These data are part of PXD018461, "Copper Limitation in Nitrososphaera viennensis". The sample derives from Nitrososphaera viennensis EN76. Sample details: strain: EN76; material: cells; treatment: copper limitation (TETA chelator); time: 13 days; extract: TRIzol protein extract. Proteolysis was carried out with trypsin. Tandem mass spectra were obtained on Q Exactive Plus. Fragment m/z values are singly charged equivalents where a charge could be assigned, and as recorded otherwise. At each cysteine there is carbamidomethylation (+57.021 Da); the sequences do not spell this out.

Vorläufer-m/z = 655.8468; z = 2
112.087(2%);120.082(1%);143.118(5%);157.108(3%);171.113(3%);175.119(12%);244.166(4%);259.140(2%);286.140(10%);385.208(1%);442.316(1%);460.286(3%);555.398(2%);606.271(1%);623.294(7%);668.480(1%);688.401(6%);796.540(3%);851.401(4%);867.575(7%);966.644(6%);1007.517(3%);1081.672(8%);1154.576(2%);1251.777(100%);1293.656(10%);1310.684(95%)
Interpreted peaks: 112.09 is R-NH3 immonium, 120.08 is F immonium, 157.11 is y1-H2O, 175.12 is y1, 259.14 is y2-NH3, 460.29 is y4, 606.27 is b5-NH3, 623.29 is b5, 688.40 is y6, 851.40 is b7, 1007.52 is y9, 1154.58 is y10, 1310.68 is parent
Assignment: RFGFDVELATR
Match probability: 90%
PTMs: none
Theoretical neutral mass: 1309.6779 Da
Mass error: +0.9 ppm
Matched intensity: 47%
Bonds covered: 5 of 10
Protein match: PfkB family carbohydrate kinase (NVIE_005540, A0A060HDE7)
Location: 38-48
Taxon: Nitrososphaera viennensis
Precursor neutral mass: 1309.679 Da
Stretches of unproven order: G3-D5, V6-E7, L8-T10